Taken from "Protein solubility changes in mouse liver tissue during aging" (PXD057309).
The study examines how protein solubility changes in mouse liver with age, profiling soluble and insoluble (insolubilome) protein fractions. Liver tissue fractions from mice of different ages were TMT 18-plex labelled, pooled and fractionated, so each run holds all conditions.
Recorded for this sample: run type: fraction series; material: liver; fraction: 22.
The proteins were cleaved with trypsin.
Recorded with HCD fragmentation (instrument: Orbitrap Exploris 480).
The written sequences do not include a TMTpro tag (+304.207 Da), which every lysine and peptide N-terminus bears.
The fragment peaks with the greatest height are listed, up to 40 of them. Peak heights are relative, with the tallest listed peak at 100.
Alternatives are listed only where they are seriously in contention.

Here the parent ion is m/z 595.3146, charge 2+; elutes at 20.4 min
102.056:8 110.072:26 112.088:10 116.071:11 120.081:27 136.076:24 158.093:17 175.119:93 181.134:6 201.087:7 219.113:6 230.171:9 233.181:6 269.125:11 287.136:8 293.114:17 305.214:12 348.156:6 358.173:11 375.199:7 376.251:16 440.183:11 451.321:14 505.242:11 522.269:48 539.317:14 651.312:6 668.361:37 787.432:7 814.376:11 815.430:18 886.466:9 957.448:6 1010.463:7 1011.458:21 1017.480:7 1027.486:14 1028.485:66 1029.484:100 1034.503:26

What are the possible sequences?
AYEFAER
Confidence: 99%
Other possibilities: n/a

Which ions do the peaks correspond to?
ion	m/z
y1	175.12
y4	522.27
b3	668.36
F immonium	120.08
Y immonium	136.08
b4	815.43
YE internal	293.11
y1-NH3	158.09
b1	376.25
b2	539.32
tag ion	305.21
y3-NH3	358.17
YEF internal	440.18
y6	814.38
y4-NH3	505.24
R-NH3 immonium	112.09
b5	886.47
E immonium	102.06
y2-NH3	287.14
a4	787.43
AE internal	201.09
y3	375.20
FA internal	219.11
EFA internal	348.16
y5	651.31

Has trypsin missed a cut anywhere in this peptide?
None were missed.

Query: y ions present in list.
y1, y3, y4, y5 and y6.